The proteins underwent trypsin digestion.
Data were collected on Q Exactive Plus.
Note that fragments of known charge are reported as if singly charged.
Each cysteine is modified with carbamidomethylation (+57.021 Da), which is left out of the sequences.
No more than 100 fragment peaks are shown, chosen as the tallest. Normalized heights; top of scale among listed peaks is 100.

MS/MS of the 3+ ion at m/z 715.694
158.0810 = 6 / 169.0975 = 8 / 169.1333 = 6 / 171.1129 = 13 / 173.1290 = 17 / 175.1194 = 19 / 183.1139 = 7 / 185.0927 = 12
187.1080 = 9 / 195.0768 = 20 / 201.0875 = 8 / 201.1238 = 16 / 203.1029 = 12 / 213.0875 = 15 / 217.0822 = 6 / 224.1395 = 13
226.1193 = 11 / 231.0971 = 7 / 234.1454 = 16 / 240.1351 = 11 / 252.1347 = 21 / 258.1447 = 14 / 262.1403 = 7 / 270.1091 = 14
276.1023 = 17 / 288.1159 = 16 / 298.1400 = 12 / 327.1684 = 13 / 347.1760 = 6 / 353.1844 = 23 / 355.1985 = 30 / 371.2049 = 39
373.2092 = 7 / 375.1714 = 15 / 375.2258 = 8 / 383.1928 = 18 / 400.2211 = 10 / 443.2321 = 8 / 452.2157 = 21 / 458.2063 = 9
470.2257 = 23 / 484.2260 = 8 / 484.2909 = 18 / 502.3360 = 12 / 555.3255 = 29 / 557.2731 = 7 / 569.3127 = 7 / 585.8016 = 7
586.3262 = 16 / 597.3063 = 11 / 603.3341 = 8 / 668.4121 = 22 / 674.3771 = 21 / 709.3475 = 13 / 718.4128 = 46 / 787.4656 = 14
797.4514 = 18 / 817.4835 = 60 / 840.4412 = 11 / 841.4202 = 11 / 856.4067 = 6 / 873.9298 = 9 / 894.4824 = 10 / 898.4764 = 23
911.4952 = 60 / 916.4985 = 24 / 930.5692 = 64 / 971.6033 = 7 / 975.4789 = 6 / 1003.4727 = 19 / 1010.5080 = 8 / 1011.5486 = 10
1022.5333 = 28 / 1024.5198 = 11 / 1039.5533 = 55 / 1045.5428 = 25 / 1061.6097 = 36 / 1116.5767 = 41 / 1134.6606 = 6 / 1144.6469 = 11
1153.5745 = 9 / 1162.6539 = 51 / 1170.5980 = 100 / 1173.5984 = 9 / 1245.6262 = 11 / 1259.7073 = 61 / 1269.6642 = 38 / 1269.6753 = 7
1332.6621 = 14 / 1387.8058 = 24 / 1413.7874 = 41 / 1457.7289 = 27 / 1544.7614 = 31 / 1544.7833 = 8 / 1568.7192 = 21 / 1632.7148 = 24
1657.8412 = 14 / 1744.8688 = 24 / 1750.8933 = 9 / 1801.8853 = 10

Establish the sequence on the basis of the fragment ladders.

The precursor, m/z 715.694 with charge state 3+, has neutral mass 2144.060 Da.

The y series goes from the C-terminus, and its starting value is water plus a proton (19.018):
y2 234.1454: +215.1276 = a gap that may be K + S (this step gives no order)
y3 371.2049: +137.0595 = H
y4 484.2909: +113.0860 = L/I
y5 555.3255: +71.0346 = A
y6 668.4121: +113.0866 = L/I
y7 797.4514: +129.0393 = E
y8 911.4952: +114.0438 = N
y9 1039.5533: +128.0581 = Q
y10 1170.5980: +131.0447 = M
y11 1269.6642: +99.0662 = V
y13 1457.7289: +188.0647 = a gap that may be G + M, or S + T (this step gives no order)
y14 1544.7614: +87.0325 = S
y15 1657.8412: +113.0798 = L/I
y16 1744.8688: +87.0276 = S
Subtract the last y ion from the whole peptide (MH+): 400.20 = an unread stretch

b ladder (N-terminus first), start = proton (1.007):
b2 231.0971: +230.0898 = a gap that may be E + T, or M + V (this step gives no order)
b3 288.1159: +57.0188 = G
b ion 975.4789: +687.3630 = an unread stretch

Across the two ladders, b 288.1159 to the complement of y 1744.8688: 113.09 = L/I

From these steps alone: {230.0898}GLSLS{188.0647}VMQNELALH{215.1276}. Read L as L or I.

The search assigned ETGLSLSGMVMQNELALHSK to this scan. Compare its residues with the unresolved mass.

230.0898: ET, 230.090 by calculation
188.0647: GM, 188.062 by calculation
215.1276: SK, 215.127 by calculation
Total: 2144.061 Da calculated, 2144.060 Da from the precursor.

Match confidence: 99%
Peaks accounted for: 1170.5980 = y10; 911.4952 = y8; 1039.5533 = y9; 371.2049 = y3; 1269.6642 = y11; 1544.7614 = y14; 555.3255 = y5; 1022.5333 = y9-17; 1457.7289 = y13; 1744.8688 = y16; 470.2257 = b5-18; 668.4121 = y6; 484.2909 = y4; 383.1928 = b4-18; 797.4514 = y7; 276.1023 = int(SGM); 234.1454 = y2; 288.1159 = b3; 375.1714 = int(SGMV); 213.0875 = b2-18; 258.1447 = int(GLS); 1657.8412 = y15; 270.1091 = b3-18; 203.1029 = a2; 240.1351 = int(GLS-18); 1153.5745 = y10-17; 585.8016 = y10^2; 231.0971 = b2; 975.4789 = b10